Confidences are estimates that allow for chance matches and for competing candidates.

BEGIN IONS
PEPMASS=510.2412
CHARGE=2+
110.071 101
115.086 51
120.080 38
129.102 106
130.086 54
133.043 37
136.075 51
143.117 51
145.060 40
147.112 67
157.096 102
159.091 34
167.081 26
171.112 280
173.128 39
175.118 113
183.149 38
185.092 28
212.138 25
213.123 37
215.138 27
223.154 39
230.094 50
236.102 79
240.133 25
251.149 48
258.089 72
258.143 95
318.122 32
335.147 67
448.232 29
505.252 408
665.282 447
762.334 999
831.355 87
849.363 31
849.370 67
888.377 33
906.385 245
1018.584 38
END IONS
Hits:
* IGSPC[+57.0215]GIC[+57.0215]R (0.99)
Calculated monoisotopic mass: 1018.4688 Da
Cleavages seen: 8 of 8
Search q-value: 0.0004
Protein: Cytidine deaminase (DASC09_008520, A0AAV5QFY1)
Precursor neutral mass: 1018.468 Da
Stretches of unproven order: none
Labelled peaks:
762.334 y6
665.282 y5
505.252 y4
171.112 b2
906.385 y8
175.118 y1
157.096 internal-SP-CO
258.143 b3
831.355 y7-H2O
258.089 internal-PC[+57.0215]
335.147 y2
849.370 y7
143.117 a2
230.094 internal-PC[+57.0215]-CO
145.060 internal-GS
133.043 C(cam) immonium
888.377 y8-H2O
318.122 y2-NH3
448.232 y3
185.092 internal-SP
167.081 internal-SP-H2O
240.133 b3-H2O

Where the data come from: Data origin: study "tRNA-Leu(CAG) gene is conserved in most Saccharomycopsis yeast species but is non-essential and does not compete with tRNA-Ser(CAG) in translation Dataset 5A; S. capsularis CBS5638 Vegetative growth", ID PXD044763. Sample origin: Saccharomycopsis capsularis. enzyme=trypsin. The spectra were recorded on Q Exactive. Where isotope peaks gave a fragment's charge, it was converted to its singly charged m/z.